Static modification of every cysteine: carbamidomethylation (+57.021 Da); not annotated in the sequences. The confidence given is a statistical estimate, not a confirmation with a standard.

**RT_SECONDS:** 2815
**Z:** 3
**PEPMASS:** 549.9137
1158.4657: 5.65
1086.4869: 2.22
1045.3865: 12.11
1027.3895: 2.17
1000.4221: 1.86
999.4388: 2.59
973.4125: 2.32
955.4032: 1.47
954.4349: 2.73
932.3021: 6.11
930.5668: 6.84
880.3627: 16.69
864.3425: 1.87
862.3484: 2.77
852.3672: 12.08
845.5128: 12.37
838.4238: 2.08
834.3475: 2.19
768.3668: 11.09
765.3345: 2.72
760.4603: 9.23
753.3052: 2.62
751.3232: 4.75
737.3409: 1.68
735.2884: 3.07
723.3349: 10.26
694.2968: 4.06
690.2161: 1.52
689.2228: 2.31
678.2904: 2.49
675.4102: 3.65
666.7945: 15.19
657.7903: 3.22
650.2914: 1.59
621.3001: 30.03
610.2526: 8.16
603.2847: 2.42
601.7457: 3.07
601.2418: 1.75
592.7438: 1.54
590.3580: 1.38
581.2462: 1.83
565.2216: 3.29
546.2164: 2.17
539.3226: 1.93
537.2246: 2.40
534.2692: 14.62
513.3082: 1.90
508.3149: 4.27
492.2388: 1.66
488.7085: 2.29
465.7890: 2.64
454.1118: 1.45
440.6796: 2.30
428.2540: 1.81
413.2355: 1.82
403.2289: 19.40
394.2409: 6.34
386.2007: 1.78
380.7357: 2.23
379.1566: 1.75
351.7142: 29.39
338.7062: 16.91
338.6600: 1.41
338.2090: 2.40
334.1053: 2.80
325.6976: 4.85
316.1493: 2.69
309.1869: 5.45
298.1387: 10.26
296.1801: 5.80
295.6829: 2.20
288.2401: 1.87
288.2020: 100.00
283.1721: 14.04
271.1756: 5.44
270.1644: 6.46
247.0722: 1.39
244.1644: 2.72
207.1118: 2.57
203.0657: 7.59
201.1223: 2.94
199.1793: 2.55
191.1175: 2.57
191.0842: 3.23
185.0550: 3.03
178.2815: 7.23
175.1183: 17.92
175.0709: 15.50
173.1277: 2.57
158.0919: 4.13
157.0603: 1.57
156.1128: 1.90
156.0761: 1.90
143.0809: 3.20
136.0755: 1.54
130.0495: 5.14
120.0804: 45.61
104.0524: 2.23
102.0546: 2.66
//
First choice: DSLLQDGEFSMDLR and a sodium ion in place of a proton (+21.982 Da), position not fixed by the fragments
Probability: 90%
Protein's organism: Homo sapiens
Interpreted peaks: 175.1183 -> y1 | 288.2020 -> y2 | 403.2289 -> y3 | 534.2692 -> y4 | 621.3001 -> y5 | 768.3668 -> y6 | 954.4349 -> y8 | 610.2526 -> y10²⁺ | 666.7945 -> y11²⁺ | 723.3349 -> y12²⁺ | 203.0657 -> b2 | 316.1493 -> b3 | 694.2968 -> b6 | 751.3232 -> b7 | 880.3627 -> b8 | 158.0919 -> y1-NH3 | 271.1756 -> y2-NH3 | 386.2007 -> y3-NH3 | 603.2847 -> y5-H2O | 601.2418 -> y10-H2O²⁺ | 657.7903 -> y11-H2O²⁺ | 185.0550 -> b2-H2O | 298.1387 -> b3-H2O | 862.3484 -> b8-H2O | 175.0709 -> a2 | 852.3672 -> a8 | 173.1277 -> SL-CO internal | 201.1223 -> SL internal | 247.0722 -> MD internal | 334.1053 -> SMD internal | 379.1566 -> LQD(na) internal | 492.2388 -> LLQD(na) internal | 102.0546 -> imm(E) | 104.0524 -> imm(M) | 120.0804 -> imm(F)

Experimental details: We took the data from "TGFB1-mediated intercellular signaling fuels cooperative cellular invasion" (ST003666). The sample comes from Homo sapiens. The study asks how leader and follower cell subpopulations, isolated from a collectively invading cancer cell population by image-guided selection (SaGA), communicate during cooperative invasion. Conditioned media from the two subpopulations were compared by label-free proteomics to define differences in their secreted proteins. Sample details: material: conditioned medium; strain: leader subpopulation. The digest was prepared with trypsin. Tandem mass spectra were obtained on Thermo Orbitrap Fusion Lumos Tribrid by means of HCD fragmentation.